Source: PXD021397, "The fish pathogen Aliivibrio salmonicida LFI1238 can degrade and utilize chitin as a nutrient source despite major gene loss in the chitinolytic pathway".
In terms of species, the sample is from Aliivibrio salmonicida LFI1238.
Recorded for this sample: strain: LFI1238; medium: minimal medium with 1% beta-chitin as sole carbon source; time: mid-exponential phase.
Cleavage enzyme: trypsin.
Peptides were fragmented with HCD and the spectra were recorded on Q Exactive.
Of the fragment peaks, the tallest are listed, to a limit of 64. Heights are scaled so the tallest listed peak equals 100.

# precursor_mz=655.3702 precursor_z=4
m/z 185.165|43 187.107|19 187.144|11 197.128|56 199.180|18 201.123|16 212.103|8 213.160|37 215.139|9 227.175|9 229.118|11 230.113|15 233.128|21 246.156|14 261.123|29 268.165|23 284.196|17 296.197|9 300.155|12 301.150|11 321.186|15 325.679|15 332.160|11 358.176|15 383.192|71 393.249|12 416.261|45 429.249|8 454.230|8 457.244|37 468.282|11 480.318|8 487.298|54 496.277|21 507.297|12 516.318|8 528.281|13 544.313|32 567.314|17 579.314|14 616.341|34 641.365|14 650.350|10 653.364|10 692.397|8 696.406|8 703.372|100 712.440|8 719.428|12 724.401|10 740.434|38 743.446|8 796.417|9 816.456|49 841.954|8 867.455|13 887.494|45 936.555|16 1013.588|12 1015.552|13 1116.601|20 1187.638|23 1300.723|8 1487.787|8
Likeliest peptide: VIAPYPVPVPVADIATQALSEAGLAR
Probability: 99%
Modified residues: none | Molecular formula: C120H196N30O35 | Calculated mass: 2617.4479 Da | Precursor error: +1.4 ppm | Matched intensity: 80% | Bonds covered: 17 of 25 | Protein's organism: Aliivibrio salmonicida | Measured neutral mass: 2617.452 Da
Annotation: y7 703.372, int. PVAD 383.192, int. PV 197.128, y5 487.298, y8 816.456, y4 416.261, y9 887.494, a2 185.165, b7 740.434, int. PYPV 457.244, b2 213.160, y6 616.341, b5 544.313, int. PY 261.123, y12 1187.638, int. PVA 268.165, int. PY-CO 233.128, int. PVADI 496.277, y11 1116.601, b3 284.196, int. PVADIA 567.314, b9 936.555, int. LS 201.123, int. PYP 358.176, int. TQ 230.113, int. PVPVAD 579.314, b6 641.365, y2 246.156, y10 1015.552, int. PVPV 393.249, int. ADI 300.155, int. APY 332.160, int. DI 229.118, int. ATQ 301.150, int. PYPVPV 653.364, int. VPV 296.197, int. TQ-H2O 212.103, a5 516.318, y13 1300.723, a7 712.440, y17++ 841.954